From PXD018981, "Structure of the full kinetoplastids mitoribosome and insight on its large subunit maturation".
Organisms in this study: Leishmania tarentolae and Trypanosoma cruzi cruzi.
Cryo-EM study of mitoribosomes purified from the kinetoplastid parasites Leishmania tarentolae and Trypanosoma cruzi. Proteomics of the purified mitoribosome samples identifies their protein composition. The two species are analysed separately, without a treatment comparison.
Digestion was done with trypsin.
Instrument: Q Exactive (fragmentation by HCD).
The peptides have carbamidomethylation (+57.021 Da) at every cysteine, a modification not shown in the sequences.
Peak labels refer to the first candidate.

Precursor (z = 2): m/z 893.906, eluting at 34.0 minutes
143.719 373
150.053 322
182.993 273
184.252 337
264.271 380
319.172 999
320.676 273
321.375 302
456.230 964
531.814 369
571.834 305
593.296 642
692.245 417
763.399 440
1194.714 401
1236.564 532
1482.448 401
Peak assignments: 319.17 y3 +SGR; 456.23 y4 +H; 593.30 y5 +H; 763.40 y7 +GL; 1236.56 y11
ID: ATQSYNNNMGLHHSGR, probability 0.90
Chemical formula: C72H111N27O25S
Bond coverage: 5 of 15
Taxon: Leishmania tarentolae
Observed mass: 1785.797 Da
Residues the ladder does not order: A1-Y5, N6-M9, G10-L11, S14-R16